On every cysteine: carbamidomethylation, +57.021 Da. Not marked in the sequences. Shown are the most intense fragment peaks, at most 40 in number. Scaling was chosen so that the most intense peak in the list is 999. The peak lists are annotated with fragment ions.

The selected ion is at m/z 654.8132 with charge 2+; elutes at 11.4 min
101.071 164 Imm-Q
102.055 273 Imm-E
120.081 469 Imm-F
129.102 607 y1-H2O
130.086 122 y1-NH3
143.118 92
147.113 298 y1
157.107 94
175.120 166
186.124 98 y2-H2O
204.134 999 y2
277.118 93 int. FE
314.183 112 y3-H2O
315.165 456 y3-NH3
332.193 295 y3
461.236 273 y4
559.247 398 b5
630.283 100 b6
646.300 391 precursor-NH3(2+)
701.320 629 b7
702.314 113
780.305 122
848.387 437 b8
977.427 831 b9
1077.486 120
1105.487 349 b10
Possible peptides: {"RETGDAAFEQGK": "almost certain"}
PTMs: none | Molecular formula: C54H85N17O21 | Theoretical neutral mass: 1307.6106 Da | Bonds covered: 7 of 11 | Protein match: Uncharacterized protein (MXAN_4024, Q1D570) | Precursor neutral mass: 1307.612 Da | Order taken from the database: R1-D5

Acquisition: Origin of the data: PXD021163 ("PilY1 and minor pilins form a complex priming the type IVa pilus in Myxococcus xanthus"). Biological source: Myxococcus xanthus DK 1622. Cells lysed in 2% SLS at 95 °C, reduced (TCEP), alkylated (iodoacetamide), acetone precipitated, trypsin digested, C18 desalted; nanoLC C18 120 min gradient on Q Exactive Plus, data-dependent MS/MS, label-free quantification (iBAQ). Enzyme: trypsin.